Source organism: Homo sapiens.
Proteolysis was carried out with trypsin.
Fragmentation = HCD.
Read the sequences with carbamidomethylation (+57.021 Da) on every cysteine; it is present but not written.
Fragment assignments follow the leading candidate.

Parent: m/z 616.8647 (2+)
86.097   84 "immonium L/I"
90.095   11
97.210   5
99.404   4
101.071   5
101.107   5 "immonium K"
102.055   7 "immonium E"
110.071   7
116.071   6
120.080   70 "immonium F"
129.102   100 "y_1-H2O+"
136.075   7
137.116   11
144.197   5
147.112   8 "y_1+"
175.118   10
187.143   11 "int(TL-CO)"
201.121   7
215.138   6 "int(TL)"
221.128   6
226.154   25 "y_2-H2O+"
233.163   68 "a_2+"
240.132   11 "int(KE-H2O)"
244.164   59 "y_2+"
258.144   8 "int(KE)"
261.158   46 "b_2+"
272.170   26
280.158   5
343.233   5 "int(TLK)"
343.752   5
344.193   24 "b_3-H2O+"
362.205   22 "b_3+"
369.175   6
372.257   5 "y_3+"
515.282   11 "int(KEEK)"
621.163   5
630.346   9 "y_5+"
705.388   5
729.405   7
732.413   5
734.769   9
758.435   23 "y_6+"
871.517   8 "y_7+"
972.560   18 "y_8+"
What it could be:
1. LFTLKEEKPK: 99%
Formula: C58H97N13O16; Monoisotopic mass: 1231.7176 Da; From protein: ADP-ribosylation factor-like protein 6-interacting protein 1 (ARL6IP1, Q15041); Measured neutral mass: 1231.715 Da